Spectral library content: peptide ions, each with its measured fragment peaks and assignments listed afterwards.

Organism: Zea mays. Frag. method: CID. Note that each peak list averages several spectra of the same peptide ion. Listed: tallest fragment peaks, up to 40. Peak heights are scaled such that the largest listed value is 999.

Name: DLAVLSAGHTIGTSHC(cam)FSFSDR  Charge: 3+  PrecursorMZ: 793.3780
229.115: 191 = b_2
300.150: 684 = b_3
399.217: 537 = b_4
413.232: 77
512.299: 225 = b_5
528.212: 110 = y_8++
539.274: 113
599.330: 110 = b_6
611.269: 131 = y_5
651.262: 86
652.358: 74 = b_7-H2O
660.630: 181
693.651: 308 = y_19+++
717.329: 343 = y_20+++
731.370: 97
755.694: 76
757.826: 97 = y_13++
758.333: 280 = y_6
787.364: 162 = precursor-H2O+++
790.376: 251
810.879: 127 = b_16++
826.358: 136 = y_14++
854.866: 379 = y_15++
890.384: 341 = y_16++
918.365: 219 = y_7
924.894: 80 = y_17-H2O++
925.398: 102 = y_17-NH3++
933.899: 999 = y_17++
981.432: 80 = y_18-H2O++
990.441: 907 = y_18++
1039.977: 321 = y_19++
1055.423: 76 = y_8
1075.494: 266 = y_20++
Probability: 99%

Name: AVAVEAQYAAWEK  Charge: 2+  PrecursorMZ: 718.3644
242.140: 253 = b_3
367.226: 141
371.184: 398 = internal-AVEA
371.222: 173
462.228: 282 = y_3
470.250: 185 = b_5
533.266: 379 = y_4
563.240: 109
604.299: 509 = y_5
618.783: 145
634.274: 92
691.301: 148
692.322: 374
709.860: 156 = precursor-NH3++
710.339: 144
767.359: 779 = y_6
832.420: 157 = b_8
895.414: 999 = y_7
926.417: 564
966.455: 799 = y_8
968.451: 240
997.452: 418
1095.505: 933 = y_9
1125.498: 232
1194.550: 107 = y_10
1195.563: 313
1265.607: 586 = y_11
Probability: 99%

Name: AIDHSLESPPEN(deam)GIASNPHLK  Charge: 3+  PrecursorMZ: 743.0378
399.145: 160 = internal-PEN(deam)G
418.192: 57 = b_8-H2O++
475.722: 118 = b_9++
494.301: 151 = y_4
496.194: 115 = internal-PPEN(deam)G
524.240: 152 = b_5
526.276: 121 = y_10++
564.756: 135
588.772: 135 = b_11++
637.322: 159 = b_6
639.319: 199 = y_12++
650.782: 195
651.269: 216
675.290: 119
687.844: 644 = y_13++
695.374: 350 = y_6
708.338: 64
731.358: 151
731.860: 158
733.311: 124
737.353: 147 = precursor-NH3+++
744.854: 147
745.278: 179
766.356: 440 = b_7
766.409: 744 = y_7
835.385: 438 = b_8-H2O
853.392: 999 = b_8
879.493: 166 = y_8
936.516: 170 = y_9
945.428: 71
950.451: 88 = b_9
959.464: 522
1005.444: 82
1034.505: 51 = y_10-NH3
1051.537: 391 = y_10
1181.586: 98
1259.609: 80 = y_12-H2O
1277.634: 103 = y_12
1278.634: 103 = y_12 M+1
Probability: 99%

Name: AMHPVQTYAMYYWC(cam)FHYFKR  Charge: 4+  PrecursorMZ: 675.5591
243.130: 149
374.180: 140 = b_7-H2O++
383.185: 239 = b_7++
450.718: 177
485.253: 120
500.224: 111 = b_9++
510.177: 96 = internal-YWC(cam)
536.255: 380 = b_5
545.275: 112
599.316: 104
608.637: 205
613.333: 199 = y_4
614.349: 103
622.286: 583 = y_8++
664.312: 503 = b_6
703.815: 894 = y_9++
721.331: 110
747.346: 539 = b_7-H2O
748.366: 143
750.357: 135
750.388: 112 = y_5
751.399: 135
765.363: 999 = b_7
768.362: 302
777.883: 92
785.349: 710 = y_10++
806.924: 135
836.912: 125
850.869: 630 = y_11++
852.361: 178
886.383: 610 = y_12++
887.388: 611
897.459: 208 = y_6
912.457: 282
968.412: 135
981.450: 169 = b_9-H2O
999.455: 303 = b_9
1018.954: 120
1057.480: 174 = y_7
1130.505: 174 = b_10
Probability: 99%